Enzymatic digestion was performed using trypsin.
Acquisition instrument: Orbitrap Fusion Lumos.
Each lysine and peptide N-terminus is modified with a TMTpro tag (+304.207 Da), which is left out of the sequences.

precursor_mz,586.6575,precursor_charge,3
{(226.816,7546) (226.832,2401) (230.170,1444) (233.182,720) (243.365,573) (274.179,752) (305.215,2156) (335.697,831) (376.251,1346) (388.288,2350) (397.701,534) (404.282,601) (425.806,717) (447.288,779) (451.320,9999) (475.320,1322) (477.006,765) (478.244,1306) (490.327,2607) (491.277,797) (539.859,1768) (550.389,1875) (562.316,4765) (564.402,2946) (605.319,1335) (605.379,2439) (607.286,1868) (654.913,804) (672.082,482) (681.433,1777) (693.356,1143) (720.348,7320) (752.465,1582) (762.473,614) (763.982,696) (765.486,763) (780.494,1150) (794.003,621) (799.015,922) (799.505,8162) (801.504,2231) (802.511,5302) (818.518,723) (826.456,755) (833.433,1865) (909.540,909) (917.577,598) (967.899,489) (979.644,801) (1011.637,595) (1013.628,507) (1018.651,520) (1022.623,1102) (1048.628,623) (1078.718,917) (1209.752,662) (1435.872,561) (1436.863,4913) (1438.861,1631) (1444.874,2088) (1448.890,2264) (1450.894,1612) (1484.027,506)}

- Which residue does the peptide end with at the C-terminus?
  Lysine, written K.

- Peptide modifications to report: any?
  Yes. Modification(s): oxidation on M8.

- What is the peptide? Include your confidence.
  ADNDLVDM(ox)IK, almost certain, 99%

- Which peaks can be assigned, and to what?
  y1 451.320, b4 720.348, y2 564.402, cleaved tag 305.215, b5 833.433, b1 376.251, b3 605.319, b2 491.277
Likely co-fragmented peptide: AADMTGADIEAMTR [z=3] - b2 447.288, y4 478.244, b3 562.316, y5 607.286, b4 693.356